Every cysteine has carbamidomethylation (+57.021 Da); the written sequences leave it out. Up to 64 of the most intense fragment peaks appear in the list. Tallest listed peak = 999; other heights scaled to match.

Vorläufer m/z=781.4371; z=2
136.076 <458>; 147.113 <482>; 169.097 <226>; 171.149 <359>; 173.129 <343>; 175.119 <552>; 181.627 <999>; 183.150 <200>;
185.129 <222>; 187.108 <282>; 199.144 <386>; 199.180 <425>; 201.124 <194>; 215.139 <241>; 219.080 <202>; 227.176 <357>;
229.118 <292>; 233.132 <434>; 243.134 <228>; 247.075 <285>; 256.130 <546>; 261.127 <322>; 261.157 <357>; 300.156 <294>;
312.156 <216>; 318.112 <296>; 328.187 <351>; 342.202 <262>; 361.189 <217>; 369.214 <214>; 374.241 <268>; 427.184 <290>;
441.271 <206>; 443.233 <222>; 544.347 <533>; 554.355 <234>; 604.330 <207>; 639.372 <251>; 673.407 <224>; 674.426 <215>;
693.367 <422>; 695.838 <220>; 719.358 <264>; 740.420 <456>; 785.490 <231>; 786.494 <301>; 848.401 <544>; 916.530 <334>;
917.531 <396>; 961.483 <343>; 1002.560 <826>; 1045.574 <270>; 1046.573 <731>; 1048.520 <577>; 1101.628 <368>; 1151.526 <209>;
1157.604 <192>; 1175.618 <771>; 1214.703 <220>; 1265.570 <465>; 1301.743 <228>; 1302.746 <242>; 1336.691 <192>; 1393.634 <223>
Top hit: M[Oxidation]LSLVSTLQDLIGR - 90%
Mods: oxidation on M1
Molecular formula: C67H120N18O22S
Monoisotopic mass: 1560.8545 Da
Intensity explained: 16%
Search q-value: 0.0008
Labelled peaks:
- y9, 1002.560
- y1, 175.119
- a2, 233.132
- y10, 1101.628
- b2, 261.127
- y12 isotope, 1302.746
- y12, 1301.743
- b4-H2O, 443.233
- y11, 1214.703
Likely interfering peptide: VSSLEEMLQGLLNK, 2+, precursor 780.92. Ions: y1 147.113, b2 187.108, y2 261.157, y3 374.241, y5 544.347, y7 785.490, y8 916.530, y9 1045.574

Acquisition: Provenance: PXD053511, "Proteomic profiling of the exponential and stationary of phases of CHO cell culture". The sample was sourced from Cricetulus griseus. Sample details: strain: CHO-K1GS (non-antibody producing); material: cell pellet; medium: CD FortiCHO with 4 mM L-glutamine; treatment: cycloheximide before harvest; dose: 100 µg/ml for 5 min; time: 96 h (exponential phase). The enzyme used for digestion was trypsin. These are HCD spectra acquired on Orbitrap Eclipse.